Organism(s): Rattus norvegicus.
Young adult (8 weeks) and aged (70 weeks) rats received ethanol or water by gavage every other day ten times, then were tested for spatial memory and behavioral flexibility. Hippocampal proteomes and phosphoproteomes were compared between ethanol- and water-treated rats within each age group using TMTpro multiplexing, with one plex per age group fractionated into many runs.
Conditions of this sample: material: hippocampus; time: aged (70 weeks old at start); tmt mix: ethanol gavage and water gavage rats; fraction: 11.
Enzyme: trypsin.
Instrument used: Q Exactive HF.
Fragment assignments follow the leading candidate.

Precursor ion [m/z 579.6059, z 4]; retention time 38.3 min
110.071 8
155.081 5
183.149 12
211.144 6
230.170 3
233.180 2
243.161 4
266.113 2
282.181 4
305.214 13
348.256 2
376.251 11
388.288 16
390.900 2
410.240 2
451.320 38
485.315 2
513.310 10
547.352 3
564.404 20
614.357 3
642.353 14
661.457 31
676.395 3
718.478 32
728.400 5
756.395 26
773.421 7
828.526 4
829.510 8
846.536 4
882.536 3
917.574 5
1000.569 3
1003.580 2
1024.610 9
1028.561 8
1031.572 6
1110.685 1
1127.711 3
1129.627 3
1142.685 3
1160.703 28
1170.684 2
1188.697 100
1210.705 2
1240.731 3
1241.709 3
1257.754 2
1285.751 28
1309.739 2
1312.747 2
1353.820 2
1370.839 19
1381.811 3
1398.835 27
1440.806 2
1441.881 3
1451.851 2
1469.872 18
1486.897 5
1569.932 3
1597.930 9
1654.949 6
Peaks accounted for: 451.32 -> y1, 564.40 -> y2, 661.46 -> y3, 718.48 -> y4, 846.54 -> y5, 917.57 -> y6, 1127.71 -> y8, 376.25 -> b1, 513.31 -> b2, 642.35 -> b3, 756.40 -> b4, 1188.70 -> b5, 1285.75 -> b6, 1398.84 -> b7, 1469.87 -> b8, 1597.93 -> b9, 1654.95 -> b10, 829.51 -> y5-NH3, 1110.69 -> y8-NH3, 1170.68 -> b5-H2O, 1381.81 -> b7-NH3, 1451.85 -> b8-H2O, 348.26 -> a1, 485.32 -> a2, 614.36 -> a3, 728.40 -> a4, 1160.70 -> a5, 1257.75 -> a6, 1370.84 -> a7, 1441.88 -> a8, 1569.93 -> a9, 155.08 -> int. GP, 183.15 -> int. PL-CO, 211.14 -> int. PL, 282.18 -> int. PLA, 410.24 -> int. PLAQ, 547.35 -> int. NK[+304.2071], 676.40 -> int. ENK[+304.2071], 110.07 -> imm H, 305.21 -> tag ion
Putative peptide: [+304.2071]-AHENK[+304.2071]PLAQGPLK[+304.2071]
Conf.: 0.99
Close rivals: none
Molecular formula: C86[13C]21H178N22[15N]6O27 | Monoisotopic mass: 2314.3943 Da | Matched intensity: 84% | Source protein: 5'-nucleotidase, cytosolic IA (Nt5c1a, A0A8I5ZYY7) | Position in protein: 328-340 | Taxon: Rattus norvegicus